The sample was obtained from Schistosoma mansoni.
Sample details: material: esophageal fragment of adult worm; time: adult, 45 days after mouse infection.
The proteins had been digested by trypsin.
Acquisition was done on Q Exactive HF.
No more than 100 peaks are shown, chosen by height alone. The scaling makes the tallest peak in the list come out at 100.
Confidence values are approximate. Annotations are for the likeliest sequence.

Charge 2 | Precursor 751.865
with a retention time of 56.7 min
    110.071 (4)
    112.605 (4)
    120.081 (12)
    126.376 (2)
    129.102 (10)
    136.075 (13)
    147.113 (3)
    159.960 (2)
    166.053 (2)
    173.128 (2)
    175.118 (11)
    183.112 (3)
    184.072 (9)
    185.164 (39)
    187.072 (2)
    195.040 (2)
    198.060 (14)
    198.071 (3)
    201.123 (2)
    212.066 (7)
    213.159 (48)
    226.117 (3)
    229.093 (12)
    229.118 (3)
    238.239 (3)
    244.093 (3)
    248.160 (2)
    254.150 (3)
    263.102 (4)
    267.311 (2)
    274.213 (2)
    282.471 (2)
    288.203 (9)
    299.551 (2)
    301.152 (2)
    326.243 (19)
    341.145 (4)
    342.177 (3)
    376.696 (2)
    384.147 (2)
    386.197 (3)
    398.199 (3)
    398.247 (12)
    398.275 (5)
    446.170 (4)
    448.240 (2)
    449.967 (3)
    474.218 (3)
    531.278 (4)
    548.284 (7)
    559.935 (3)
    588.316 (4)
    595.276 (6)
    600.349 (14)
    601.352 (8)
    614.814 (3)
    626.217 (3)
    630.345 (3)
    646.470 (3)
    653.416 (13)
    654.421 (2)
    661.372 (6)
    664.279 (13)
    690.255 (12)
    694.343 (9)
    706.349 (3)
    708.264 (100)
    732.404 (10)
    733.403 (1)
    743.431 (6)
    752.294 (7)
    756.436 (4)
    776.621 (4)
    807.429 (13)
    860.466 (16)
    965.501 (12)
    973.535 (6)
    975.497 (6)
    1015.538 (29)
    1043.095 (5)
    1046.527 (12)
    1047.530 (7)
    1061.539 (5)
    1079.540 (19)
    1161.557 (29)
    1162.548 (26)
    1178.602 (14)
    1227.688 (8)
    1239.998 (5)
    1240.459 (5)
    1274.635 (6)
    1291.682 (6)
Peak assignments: y(1) 175.118 | y(2) 288.203 | y(4) 548.284 | y(5) 661.372 | y(6) 732.404 | y(7) 860.466 | y(8) 975.497 | y(9) 1046.527 | y(10) 1161.557 | y(11) 1274.635 | b(2) 229.093 | b(3) 342.177 | b(2)-17 212.066 | y(6) M+1 733.403 | y(9) M+1 1047.530
Assignment: NNLDADQAIMELR (confident, 99%)
Chemical formula: C61H103N19O23S
Monoisotopic mass: 1501.7195 Da
Bond coverage: 10 of 12
Neutral mass: 1501.715 Da
Residues the ladder does not order: M10-E11
Another precursor seems to contribute: VILVNSALVM(+15.99)EATK [z=2] - y(1) 147.113 | b(2) 213.159 | y(2) 248.160 | b(3) 326.243 | y(4) 448.240 | y(5) 595.276 | y(6) 694.343 | y(7) 807.429 | y(9) 965.501 | y(10) 1079.540 | y(11) 1178.602